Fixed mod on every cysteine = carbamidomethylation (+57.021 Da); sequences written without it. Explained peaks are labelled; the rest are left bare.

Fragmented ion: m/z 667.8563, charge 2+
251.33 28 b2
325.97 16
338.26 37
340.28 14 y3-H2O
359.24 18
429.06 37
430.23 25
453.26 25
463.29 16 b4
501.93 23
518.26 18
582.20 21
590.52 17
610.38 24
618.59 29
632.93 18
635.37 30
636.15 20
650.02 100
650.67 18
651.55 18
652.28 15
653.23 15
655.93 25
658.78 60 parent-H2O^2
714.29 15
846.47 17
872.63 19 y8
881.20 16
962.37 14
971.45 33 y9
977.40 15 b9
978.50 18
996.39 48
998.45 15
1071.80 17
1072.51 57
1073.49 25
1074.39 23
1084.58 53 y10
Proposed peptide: HLIVVQDGDPNK - toss-up

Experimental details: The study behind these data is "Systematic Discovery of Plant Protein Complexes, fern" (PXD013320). Sampled organism(s): Ceratopteris richardii. Conditions of this sample: run type: fraction series; material: frond extract; extract: native extract, size exclusion chromatography. The digesting enzyme was trypsin. Which instrument? Orbitrap Fusion. Expect fragment mass errors of up to 0.5 m/z.